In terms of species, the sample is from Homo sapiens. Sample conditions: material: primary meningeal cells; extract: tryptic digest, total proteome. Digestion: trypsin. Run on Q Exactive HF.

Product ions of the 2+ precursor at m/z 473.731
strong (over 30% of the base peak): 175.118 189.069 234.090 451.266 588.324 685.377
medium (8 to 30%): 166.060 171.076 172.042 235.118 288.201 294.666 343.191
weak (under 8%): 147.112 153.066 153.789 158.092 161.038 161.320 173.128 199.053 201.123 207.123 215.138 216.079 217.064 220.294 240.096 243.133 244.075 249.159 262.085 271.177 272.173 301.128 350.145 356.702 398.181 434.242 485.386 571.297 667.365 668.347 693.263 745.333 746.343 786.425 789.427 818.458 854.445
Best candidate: C[+57.0215]TPHYIR (99%)
Elemental formula: C41H63N13O11S
Theoretical neutral mass: 945.4491 Da
Matched intensity: 69%
Backbone bonds with an ion: 6 of 6
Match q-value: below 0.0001
Labelled peaks:
- 158.092: y1-NH3
- 175.118: y1
- 207.123: int(PH-CO)
- 234.090: a2
- 235.118: int(PH)
- 244.075: b2-H2O
- 262.085: b2
- 271.177: y2-NH3
- 288.201: y2
- 294.666: y4 2+
- 301.128: int(HY)
- 343.191: y5 2+
- 398.181: int(PHY)
- 434.242: y3-NH3
- 451.266: y3
- 571.297: y4-NH3
- 588.324: y4
- 668.347: y5-NH3
- 685.377: y5
- 786.425: y6